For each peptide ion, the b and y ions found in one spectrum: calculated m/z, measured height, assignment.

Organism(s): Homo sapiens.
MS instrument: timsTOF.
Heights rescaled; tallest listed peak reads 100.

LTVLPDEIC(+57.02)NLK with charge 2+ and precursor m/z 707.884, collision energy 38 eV
215.1390 , 57 "b2"
314.2074 , 59 "b3"
374.2398 , 43 "y3"
427.2915 , 45 "b4"
534.2704 , 49 "y4"
639.3712 , 44 "b6"
647.3545 , 55 "y5"
776.3971 , 62 "y6"
881.4979 , 38 "b8"
891.4241 , 40 "y7"
988.4768 , 100 "y8"
1101.5609 , 19 "y9"
1200.6293 , 24 "y10"
1301.6770 , 34 "y11"

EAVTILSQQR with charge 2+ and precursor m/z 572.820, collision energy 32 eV
514.2872 , 34 "b5"
518.2681 , 100 "y4"
627.3712 , 67 "b6"
631.3522 , 77 "y5"
744.4363 , 39 "y6"
845.4839 , 41 "y7"
944.5524 , 52 "y8"

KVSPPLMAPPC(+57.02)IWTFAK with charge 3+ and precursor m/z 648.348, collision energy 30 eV
511.7600 , 86 "y8 2+"
560.2864 , 85 "y9 2+"
622.3923 , 56 "b6"
652.3453 , 52 "y5"
753.4327 , 22 "b7"
765.4294 , 75 "y6"
824.4698 , 100 "b8"
925.4600 , 88 "y7"
1022.5128 , 77 "y8"
1119.5656 , 56 "y9"

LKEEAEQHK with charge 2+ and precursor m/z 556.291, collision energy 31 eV
242.1863 , 63 "b2"
371.2289 , 64 "b3"
412.2303 , 85 "y3"
541.2729 , 46 "y4"
571.3086 , 57 "b5"
612.3100 , 33 "y5"
741.3526 , 32 "y6"
828.4098 , 40 "b7"
870.3952 , 100 "y7"
965.4687 , 49 "b8"
998.4902 , 54 "y8"

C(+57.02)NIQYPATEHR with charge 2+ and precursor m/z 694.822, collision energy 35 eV
275.0808 , 18 "b2"
312.1779 , 32 "y2"
388.1649 , 30 "b3"
441.2205 , 45 "y3"
516.2235 , 40 "b4"
542.2681 , 55 "y4"
613.3052 , 31 "y5"
679.2868 , 11 "b5"
710.3580 , 100 "y6"
776.3396 , 26 "b6"
847.3767 , 13 "b7"
873.4213 , 61 "y7"
1001.4799 , 26 "y8"
1114.5640 , 20 "y9"

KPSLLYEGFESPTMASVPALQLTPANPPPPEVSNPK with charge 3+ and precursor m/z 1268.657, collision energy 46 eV
445.2405 , 37 "y4"
539.3552 , 22 "b5"
672.3513 , 60 "y13 2+"
722.8752 , 47 "y14 2+"
770.4043 , 6 "y7"
843.4465 , 96 "y16 2+"
867.4570 , 19 "y8"
919.4557 , 35 "b17 2+"
964.5098 , 39 "y9"
984.0334 , 89 "y19 2+"
1061.5626 , 100 "y10"
1077.0837 , 51 "y21 2+"
1124.0719 , 37 "b21 2+"
1164.5935 , 30 "b10"
1180.6140 , 24 "b22 2+"
1231.1378 , 45 "b23 2+"
1251.6256 , 18 "b11"
1277.1727 , 44 "y25 2+"
1343.6954 , 29 "y13"
1372.2042 , 86 "b26 2+"
1557.8271 , 37 "y15"
1680.3652 , 47 "b32 2+"

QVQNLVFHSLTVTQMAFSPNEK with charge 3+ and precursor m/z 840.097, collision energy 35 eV
276.1554 , 23 "y2"
356.1928 , 41 "b3"
487.2511 , 65 "y4"
574.2831 , 100 "y5"
576.7713 , 55 "y10 2+"
626.3055 , 39 "y11 2+"
682.3882 , 36 "b6"
683.8775 , 46 "b12 2+"
721.3515 , 28 "y6"
792.3887 , 33 "y7"
845.4169 , 33 "y15 2+"
863.9509 , 22 "b15 2+"
899.4694 , 34 "b16 2+"
918.9511 , 39 "y16 2+"
923.4291 , 44 "y8"
973.0037 , 15 "b17 2+"
1051.4877 , 8 "y9"
1082.0488 , 21 "y19 2+"
1146.0781 , 30 "y20 2+"
1152.5354 , 33 "y10"

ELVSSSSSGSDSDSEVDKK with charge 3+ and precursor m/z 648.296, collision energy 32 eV
243.1339 , 19 "b2"
390.2347 , 26 "y3"
429.2344 , 59 "b4"
555.2515 , 5 "y10 2+"
618.3457 , 36 "y5"
627.2782 , 45 "y12 2+"
670.7943 , 40 "y13 2+"
705.3777 , 30 "y6"
714.3102 , 44 "y14 2+"
757.8263 , 100 "y15 2+"
801.3423 , 75 "y16 2+"
820.4047 , 21 "y7"
850.8765 , 93 "y17 2+"
907.4185 , 5 "y18 2+"
907.4367 , 47 "y8"
1022.4637 , 6 "y9"
1166.5172 , 23 "y11"
1253.5492 , 5 "y12"
1340.5812 , 25 "y13"

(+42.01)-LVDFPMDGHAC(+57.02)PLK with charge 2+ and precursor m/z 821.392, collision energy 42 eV
517.2657 , 42 "b4"
517.2803 , 100 "y4"
588.3174 , 25 "y5"
897.4247 , 5 "y8"
1054.4662 , 26 "b9"
1125.5034 , 17 "b10"
1125.5179 , 13 "y10"

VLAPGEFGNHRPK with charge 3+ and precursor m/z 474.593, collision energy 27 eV
428.2328 , 29 "y7 2+"
492.7541 , 75 "y8 2+"
521.2649 , 54 "y9 2+"
537.3256 , 54 "y4"
569.7913 , 97 "y10 2+"
605.3098 , 100 "y11 2+"
661.8518 , 89 "y12 2+"
708.3900 , 63 "y6"
855.4584 , 19 "y7"
1041.5225 , 43 "y9"
1138.5752 , 56 "y10"

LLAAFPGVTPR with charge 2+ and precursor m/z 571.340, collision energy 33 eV
227.1754 , 32 "b2"
272.1717 , 63 "y2"
298.2125 , 51 "b3"
529.3093 , 65 "y5"
626.3621 , 100 "y6"
773.4305 , 53 "y7"
844.4676 , 74 "y8"
915.5047 , 59 "y9"
1028.5887 , 52 "y10"

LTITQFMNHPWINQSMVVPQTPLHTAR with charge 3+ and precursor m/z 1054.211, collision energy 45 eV
510.7829 , 91 "y9 2+"
557.3293 , 17 "b5"
560.3171 , 55 "y10 2+"
675.3715 , 100 "y12 2+"
694.3995 , 39 "y6"
795.4471 , 25 "y7"
862.9325 , 65 "b14 2+"
906.4485 , 100 "b15 2+"
923.5057 , 60 "y8"
1020.5585 , 89 "y9"
1021.5030 , 83 "b17 2+"
1071.0372 , 75 "b18 2+"
1086.5400 , 20 "b9"
1119.6270 , 25 "y10"
1218.6953 , 81 "y11"

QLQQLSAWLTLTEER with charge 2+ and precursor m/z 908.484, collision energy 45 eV
242.1499 , 42 "b2"
370.2085 , 89 "b3"
433.2041 , 46 "y3"
498.2671 , 91 "b4"
534.2518 , 67 "y4"
611.3511 , 58 "b5"
647.3359 , 60 "y5"
698.3832 , 48 "b6"
748.3835 , 58 "y6"
769.4203 , 32 "b7"
861.4677 , 68 "y7"
955.4996 , 100 "b8"
1047.5470 , 23 "y8"
1118.5841 , 30 "y9"
1205.6161 , 42 "y10"
1318.7002 , 73 "y11"
1446.7587 , 19 "y12"
1574.8173 , 42 "y13"